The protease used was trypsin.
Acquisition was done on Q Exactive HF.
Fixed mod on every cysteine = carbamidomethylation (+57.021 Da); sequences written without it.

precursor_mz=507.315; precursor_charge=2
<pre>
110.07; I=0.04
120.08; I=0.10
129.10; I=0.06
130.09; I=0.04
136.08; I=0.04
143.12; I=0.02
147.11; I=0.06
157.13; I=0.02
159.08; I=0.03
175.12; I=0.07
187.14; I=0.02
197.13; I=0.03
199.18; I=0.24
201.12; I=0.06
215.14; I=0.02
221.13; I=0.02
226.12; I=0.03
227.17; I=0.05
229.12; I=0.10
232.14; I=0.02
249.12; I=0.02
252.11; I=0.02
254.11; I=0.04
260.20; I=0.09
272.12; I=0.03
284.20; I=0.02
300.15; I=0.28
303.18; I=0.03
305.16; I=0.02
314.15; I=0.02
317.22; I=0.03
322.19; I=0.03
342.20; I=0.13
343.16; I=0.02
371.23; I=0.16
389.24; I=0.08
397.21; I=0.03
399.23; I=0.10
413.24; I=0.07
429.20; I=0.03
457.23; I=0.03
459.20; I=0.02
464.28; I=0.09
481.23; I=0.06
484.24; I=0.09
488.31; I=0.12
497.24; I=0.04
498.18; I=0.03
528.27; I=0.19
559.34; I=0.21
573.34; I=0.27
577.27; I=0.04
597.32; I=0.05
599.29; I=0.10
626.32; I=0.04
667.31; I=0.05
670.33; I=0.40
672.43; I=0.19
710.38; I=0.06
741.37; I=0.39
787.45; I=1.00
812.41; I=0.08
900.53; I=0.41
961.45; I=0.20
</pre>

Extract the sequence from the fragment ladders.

Precursor (2+) at m/z 507.315: neutral mass 1012.615 Da.

y series, reading in from the C-terminus, initial value water plus a proton (19.018):
y1 147.11: +128.09 = K
y2 260.20: +113.09 = L/I
y3 389.24: +129.04 = E
y4 488.31: +99.07 = V
y5 559.34: +71.03 = A
y6 672.43: +113.09 = L/I
y7 787.45: +115.02 = D
y8 900.53: +113.08 = L/I
From: last y ion; to: whole peptide (MH+); difference: 113.09 = L/I

The b series is read from the N-terminus and starts from a proton (1.007):
b2 227.17: +226.16 = maybe L/I + L/I
b3 342.20: +115.03 = D

The spectrum matches LLDLAVELK, whose calculated mass is 1012.617 Da. The mass differences alone cannot distinguish L from I.

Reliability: 99%
Peak identities:
ion	m/z
y_1-H2O+	129.10
y_1-NH3+	130.09
y_1+	147.11
a_2+	199.18
int LD-CO	201.12
b_2+	227.17
int LD	229.12
y_2+	260.20
int LAV	284.20
int DLA	300.15
b_3+	342.20
y_3-H2O+	371.23
y_3+	389.24
int DLAV	399.23
int LDLA	413.24
y_4+	488.31
y_5+	559.34
y_6+	672.43
y_7+	787.45
y_8+	900.53